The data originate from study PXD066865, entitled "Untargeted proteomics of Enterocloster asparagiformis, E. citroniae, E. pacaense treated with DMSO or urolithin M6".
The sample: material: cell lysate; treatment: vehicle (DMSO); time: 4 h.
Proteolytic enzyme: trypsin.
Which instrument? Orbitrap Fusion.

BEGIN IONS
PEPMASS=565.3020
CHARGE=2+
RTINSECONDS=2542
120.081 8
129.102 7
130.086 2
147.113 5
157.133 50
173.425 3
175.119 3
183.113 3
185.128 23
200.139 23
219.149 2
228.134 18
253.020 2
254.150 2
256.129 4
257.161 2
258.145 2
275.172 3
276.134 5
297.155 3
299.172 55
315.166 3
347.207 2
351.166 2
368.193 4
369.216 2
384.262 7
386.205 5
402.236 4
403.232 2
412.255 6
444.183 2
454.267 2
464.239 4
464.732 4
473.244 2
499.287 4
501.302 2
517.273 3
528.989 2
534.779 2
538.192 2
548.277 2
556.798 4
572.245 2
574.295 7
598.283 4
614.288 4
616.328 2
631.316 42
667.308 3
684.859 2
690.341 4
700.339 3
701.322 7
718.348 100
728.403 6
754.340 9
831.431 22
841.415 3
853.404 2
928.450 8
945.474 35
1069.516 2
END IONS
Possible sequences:
- AINLSGGNQQK (prob. 99%)
Modified residues: none
Precursor mass error: +0.6 ppm
Intensity explained: 82%
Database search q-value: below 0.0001
Protein: ABC transporter, ATP-binding protein (CLOSTASPAR_02182, C0CYV5)
Location: 400-410
Neutral mass: 1128.589 Da
Peaks accounted for:
- 147.113: y1+
- 275.172: y2+
- 403.232: y3+
- 517.273: y4+
- 574.295: y5+
- 631.316: y6+
- 718.348: y7+
- 831.431: y8+
- 945.474: y9+
- 473.244: y9++
- 185.128: b2+
- 299.172: b3+
- 412.255: b4+
- 499.287: b5+
- 129.102: y1-H2O+
- 130.086: y1-NH3+
- 257.161: y2-H2O+
- 258.145: y2-NH3+
- 386.205: y3-NH3+
- 614.288: y6-NH3+
- 700.339: y7-H2O+
- 701.322: y7-NH3+
- 351.166: y7-NH3++
- 928.450: y9-NH3+
- 464.239: y9-H2O++
- 464.732: y9-NH3++
- 157.133: a2+
- 384.262: a4+
- 200.139: int(IN-CO)
- 228.134: int(IN)
- 297.155: int(NLS-H2O)
- 315.166: int(NLS)